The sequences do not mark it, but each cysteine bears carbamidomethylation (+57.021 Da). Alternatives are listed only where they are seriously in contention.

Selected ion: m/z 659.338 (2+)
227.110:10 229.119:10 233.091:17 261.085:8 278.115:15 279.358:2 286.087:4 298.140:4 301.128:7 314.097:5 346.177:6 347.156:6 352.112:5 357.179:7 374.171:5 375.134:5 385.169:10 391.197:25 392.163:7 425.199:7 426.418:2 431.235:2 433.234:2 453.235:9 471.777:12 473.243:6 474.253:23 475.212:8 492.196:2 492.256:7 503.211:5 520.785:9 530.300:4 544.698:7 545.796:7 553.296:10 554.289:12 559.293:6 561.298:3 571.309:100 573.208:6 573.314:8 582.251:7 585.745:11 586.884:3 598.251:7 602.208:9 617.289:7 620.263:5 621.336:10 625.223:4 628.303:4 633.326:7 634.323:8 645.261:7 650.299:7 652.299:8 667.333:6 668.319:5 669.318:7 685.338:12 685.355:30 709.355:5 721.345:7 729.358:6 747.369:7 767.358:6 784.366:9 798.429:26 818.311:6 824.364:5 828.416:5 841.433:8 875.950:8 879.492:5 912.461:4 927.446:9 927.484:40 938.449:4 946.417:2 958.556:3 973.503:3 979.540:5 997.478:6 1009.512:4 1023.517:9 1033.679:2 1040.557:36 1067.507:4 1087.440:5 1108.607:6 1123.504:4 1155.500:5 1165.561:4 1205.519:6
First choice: YNIELNPPTEK
Posterior probability: 99%
Other contenders: none in contention
PTMs: none
Formula: C59H92N14O20
Monoisotopic mass: 1316.6612 Da
Explained intensity: 46%
Protein match: Cytochrome c peroxidase (SAMN05444388_102589, A0A1M6WM85)
Residues: 44-54
Neutral mass: 1316.661 Da
Cleavage: one end was not made by the enzyme
Matched peaks: 261.085: b2-NH3 | 278.115: b2 | 357.179: internal NIE | 374.171: b3-NH3 | 391.197: b3 | 474.253: y4 | 503.211: b4-NH3 | 520.785: y9^2 | 553.296: y5-H2O | 554.289: y5-NH3 | 571.309: y5 | 633.326: b5 | 667.333: y6-H2O | 668.319: y6-NH3 | 685.355: y6 | 729.358: b6-H2O | 747.369: b6 | 798.429: y7 | 927.484: y8 | 1023.517: y9-NH3 | 1040.557: y9

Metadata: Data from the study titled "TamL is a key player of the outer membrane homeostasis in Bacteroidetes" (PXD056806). Sample species: Flavobacterium johnsoniae. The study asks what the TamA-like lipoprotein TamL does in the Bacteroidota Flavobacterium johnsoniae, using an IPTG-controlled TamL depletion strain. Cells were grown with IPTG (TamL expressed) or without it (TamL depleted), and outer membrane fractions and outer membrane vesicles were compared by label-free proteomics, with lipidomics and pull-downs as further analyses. Sample details: medium: CYE medium. The proteins underwent trypsin digestion. Measured on timsTOF Pro.